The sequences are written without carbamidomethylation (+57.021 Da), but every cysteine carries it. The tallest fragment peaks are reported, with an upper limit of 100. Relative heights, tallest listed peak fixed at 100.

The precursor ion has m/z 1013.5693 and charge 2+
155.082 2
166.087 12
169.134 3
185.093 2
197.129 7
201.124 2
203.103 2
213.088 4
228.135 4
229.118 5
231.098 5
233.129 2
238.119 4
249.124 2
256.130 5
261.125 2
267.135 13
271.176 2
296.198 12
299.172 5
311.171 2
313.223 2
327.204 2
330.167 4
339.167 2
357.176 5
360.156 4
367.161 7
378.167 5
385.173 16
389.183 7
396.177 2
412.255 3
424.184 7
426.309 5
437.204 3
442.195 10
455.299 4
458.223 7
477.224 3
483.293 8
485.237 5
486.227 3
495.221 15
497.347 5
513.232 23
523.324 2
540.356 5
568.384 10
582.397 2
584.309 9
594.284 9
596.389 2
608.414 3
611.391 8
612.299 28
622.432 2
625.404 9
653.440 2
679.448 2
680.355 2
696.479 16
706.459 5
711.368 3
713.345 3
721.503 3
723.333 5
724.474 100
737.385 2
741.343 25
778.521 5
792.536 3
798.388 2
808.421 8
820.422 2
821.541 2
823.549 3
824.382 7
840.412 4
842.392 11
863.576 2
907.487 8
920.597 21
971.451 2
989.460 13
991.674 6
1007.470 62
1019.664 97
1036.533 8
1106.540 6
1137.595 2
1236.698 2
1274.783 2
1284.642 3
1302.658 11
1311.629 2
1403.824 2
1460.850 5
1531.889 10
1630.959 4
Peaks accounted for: internal-PG = 155.082, y1 = 166.087, internal-VP-CO = 169.134, internal-VP = 197.129, internal-VE-CO = 201.124, internal-TE-CO = 203.103, internal-TE-H2O = 213.088, internal-AGV = 228.135, internal-VE = 229.118, internal-TE = 231.098, internal-PGT-H2O = 238.119, y2-H2O = 249.124, internal-PGT = 256.130, y2 = 267.135, b3-NH3 = 296.198, internal-AAGV = 299.172, b3 = 313.223, internal-AIAA = 327.204, internal-VET = 330.167, internal-EGAV = 357.176, y3-H2O = 378.167, internal-PGTE = 385.173, y3 = 396.177, b4 = 426.309, internal-PGTEG = 442.195, b5 = 497.347, internal-PGTEGA = 513.232, b6 = 568.384, b7 = 625.404, a8 = 696.479, b8-H2O = 706.459, b8 = 724.474, b10 = 920.597, y10-H2O = 989.460, a11 = 991.674, y10 = 1007.470, b11 = 1019.664, y11 = 1106.540, b14 = 1274.783, y13-H2O = 1284.642, y13 = 1302.658, b15 = 1403.824, b16 = 1460.850, b17 = 1531.889, b18 = 1630.959
Candidates: {"KLAIAAGVPVVPGTEGAVETF": 0.99}
Modified residues: none
Formula: C93H152N22O28
Backbone bonds with an ion: 15 of 20
Observed mass: 2025.124 Da
Specificity: one end was not made by the enzyme
Residues whose order the peaks leave open: K1-A3, P9-V10, P12-T14

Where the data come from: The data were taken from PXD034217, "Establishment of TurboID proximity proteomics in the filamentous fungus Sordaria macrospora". Derived from Sordaria macrospora. The study establishes TurboID-based proximity labeling (BioID) in the filamentous fungus Sordaria macrospora, using the STRIPAK complex interactor SCI1 as bait. Four biological replicates of a deletion strain complemented with SCI1-TurboID and four of a control strain expressing free TurboID were biotin-boosted, and biotinylated proteins were affinity-enriched and quantified label-free. Conditions of this sample: material: mycelium; medium: Sordaria Westergaard's medium with 50 nM biotin and 40 mg/L arginine; time: 4 days growth; treatment: biotin boost 10 µM, 30 min; extract: biotin affinity purification (Strep-Tactin). Proteolysis: trypsin. These spectra were measured on Q Exactive HF. Multiply charged fragments may be listed at their singly charged m/z, since the data were charge-deconvoluted.